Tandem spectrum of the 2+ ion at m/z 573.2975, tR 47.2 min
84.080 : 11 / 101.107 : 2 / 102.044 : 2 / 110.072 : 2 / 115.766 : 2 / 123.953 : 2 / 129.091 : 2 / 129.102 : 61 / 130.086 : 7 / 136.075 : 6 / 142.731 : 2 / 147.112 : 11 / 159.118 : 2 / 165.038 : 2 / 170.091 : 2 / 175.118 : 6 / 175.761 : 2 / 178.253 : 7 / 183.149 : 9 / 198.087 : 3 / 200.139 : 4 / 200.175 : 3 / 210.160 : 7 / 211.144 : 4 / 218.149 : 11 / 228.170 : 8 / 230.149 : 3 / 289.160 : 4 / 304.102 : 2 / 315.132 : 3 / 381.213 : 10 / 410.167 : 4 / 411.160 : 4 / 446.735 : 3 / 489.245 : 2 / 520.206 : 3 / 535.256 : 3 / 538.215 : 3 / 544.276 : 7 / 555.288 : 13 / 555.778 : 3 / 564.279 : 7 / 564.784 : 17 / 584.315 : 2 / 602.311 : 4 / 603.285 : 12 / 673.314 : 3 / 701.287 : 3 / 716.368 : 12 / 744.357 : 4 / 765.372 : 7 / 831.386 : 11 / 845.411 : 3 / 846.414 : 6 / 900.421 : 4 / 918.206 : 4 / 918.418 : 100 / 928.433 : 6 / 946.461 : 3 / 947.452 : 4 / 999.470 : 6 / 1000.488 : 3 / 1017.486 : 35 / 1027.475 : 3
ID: KVSSAEYYAK
Confidence in the match: 99%
Modifications: none
Calculated mass: 1144.5764 Da
Matched intensity: 69%
Bond coverage: 9 of 9
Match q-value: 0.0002
Measured neutral mass: 1144.580 Da
Order taken from the database: none
Annotation: 84.080 = Imm-K-NH3, 101.107 = a1, 129.102 = y1-H2O, 130.086 = y1-NH3, 136.075 = Imm-Y, 147.112 = y1, 200.139 = y2-H2O, 200.175 = a2, 210.160 = b2-H2O, 211.144 = b2-NH3, 218.149 = y2, 228.170 = b2, 381.213 = y3, 544.276 = y4, 564.784 = p-NH3²⁺, 602.311 = b6, 673.314 = y5, 744.357 = y6, 765.372 = b7, 831.386 = y7, 900.421 = y8-H2O, 918.418 = y8, 928.433 = b8, 999.470 = b9, 1017.486 = y9

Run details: Sample conditions: organism: Saccharomyces cerevisiae. The peptides result from digestion with trypsin. The experiment used HCD for fragmentation.